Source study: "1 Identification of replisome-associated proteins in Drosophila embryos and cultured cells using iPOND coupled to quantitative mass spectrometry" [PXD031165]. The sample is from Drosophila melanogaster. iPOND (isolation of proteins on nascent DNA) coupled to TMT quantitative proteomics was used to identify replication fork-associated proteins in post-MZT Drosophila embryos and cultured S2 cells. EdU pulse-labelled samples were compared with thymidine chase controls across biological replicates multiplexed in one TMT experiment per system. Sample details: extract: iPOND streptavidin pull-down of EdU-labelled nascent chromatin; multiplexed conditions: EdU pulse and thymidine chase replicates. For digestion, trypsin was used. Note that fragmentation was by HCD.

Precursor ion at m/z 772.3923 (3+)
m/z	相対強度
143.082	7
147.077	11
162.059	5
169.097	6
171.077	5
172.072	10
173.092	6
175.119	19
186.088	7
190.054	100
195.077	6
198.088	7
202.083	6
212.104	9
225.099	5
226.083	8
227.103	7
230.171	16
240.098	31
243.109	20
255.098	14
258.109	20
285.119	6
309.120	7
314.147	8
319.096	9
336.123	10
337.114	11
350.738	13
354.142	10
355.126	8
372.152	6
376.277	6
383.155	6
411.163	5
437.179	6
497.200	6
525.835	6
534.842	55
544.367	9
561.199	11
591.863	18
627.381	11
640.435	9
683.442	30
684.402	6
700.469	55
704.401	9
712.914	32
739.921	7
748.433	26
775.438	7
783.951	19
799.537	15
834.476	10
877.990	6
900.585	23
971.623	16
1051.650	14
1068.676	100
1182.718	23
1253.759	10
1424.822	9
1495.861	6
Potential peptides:
* [Acetyl]-M[Oxidation]EQNSTAAGNANPATVPAK[TMT6plex]R (almost certain)
PTMs: acetylation on the N-terminus, oxidation on M1 and a TMT 6/10/11-plex tag on K19; Chemical formula: C92[13C]4H160N29[15N]O34S; Matched intensity: 87%; Bond coverage: 16 of 19; Order not fixed by the main ion series: Q3-N4, P17-K19
Matched peaks: 175.119 (y1); 700.469 (y4); 350.738 (y4++); 799.537 (y5); 900.585 (y6); 971.623 (y7); 1068.676 (y8); 534.842 (y8++); 1182.718 (y9); 591.863 (y9++); 1253.759 (y10); 627.381 (y10++); 684.402 (y11++); 1424.822 (y12); 712.914 (y12++); 1495.861 (y13); 748.433 (y13++); 783.951 (y14++); 834.476 (y15++); 877.990 (y16++); 190.054 (b1); 319.096 (b2); 561.199 (b4); 683.442 (y4-NH3); 1051.650 (y8-NH3); 525.835 (y8-H2O++); 704.401 (y12-NH3++); 739.921 (y13-NH3++); 775.438 (y14-NH3++); 255.098 (b2-CH4SO); 383.155 (b3-CH4SO); 497.200 (b4-CH4SO); 162.059 (a1); 143.082 (internal-AA); 169.097 (internal-PA); 172.072 (internal-GN); 173.092 (internal-TA); 186.088 (internal-NA); 202.083 (internal-NS); 212.104 (internal-NP); 240.098 (internal-EQ-H2O); 243.109 (internal-QN); 258.109 (internal-EQ); 314.147 (internal-AAGN); 354.142 (internal-EQN-H2O); 372.152 (internal-EQN); 230.171 (tag ion)